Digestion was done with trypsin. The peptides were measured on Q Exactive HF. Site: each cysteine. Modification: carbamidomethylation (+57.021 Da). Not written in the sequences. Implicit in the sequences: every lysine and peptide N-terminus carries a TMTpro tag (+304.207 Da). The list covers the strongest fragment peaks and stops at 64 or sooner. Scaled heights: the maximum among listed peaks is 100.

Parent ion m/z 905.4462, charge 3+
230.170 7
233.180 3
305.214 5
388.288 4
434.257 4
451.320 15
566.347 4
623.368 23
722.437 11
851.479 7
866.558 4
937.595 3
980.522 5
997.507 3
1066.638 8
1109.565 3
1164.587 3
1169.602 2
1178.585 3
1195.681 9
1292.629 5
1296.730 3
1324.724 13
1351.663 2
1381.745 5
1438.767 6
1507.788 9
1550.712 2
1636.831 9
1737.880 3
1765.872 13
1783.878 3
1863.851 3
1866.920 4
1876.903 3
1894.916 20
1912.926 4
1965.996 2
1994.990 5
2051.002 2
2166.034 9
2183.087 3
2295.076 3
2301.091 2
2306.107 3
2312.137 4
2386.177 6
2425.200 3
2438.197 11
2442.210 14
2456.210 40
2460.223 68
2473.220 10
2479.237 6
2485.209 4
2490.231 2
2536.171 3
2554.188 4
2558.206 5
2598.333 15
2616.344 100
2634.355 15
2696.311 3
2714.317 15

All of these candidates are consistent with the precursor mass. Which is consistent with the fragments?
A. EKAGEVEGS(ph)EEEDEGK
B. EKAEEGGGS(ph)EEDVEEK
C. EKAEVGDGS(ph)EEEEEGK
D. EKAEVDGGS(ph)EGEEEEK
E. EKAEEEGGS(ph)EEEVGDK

E

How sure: confident, 99%
Fragment assignments:
451.32: y_1
566.35: y_2
623.37: y_3
722.44: y_4
851.48: y_5
980.52: y_6
1109.57: y_7
434.26: b_1
866.56: b_2
937.60: b_3
1066.64: b_4
1195.68: b_5
1324.72: b_6
1381.75: b_7
1438.77: b_8
1863.85: b_11
1178.59: y_8-H3PO4
1292.63: y_10-H3PO4
1550.71: y_12-H3PO4
2183.09: y_15-H3PO4
1507.79: b_9-H3PO4
1636.83: b_10-H3PO4
1765.87: b_11-H3PO4
1894.92: b_12-H3PO4
2051.00: b_14-H3PO4
2166.03: b_15-H3PO4
1296.73: a_6
2714.32: parent
305.21: cleaved tag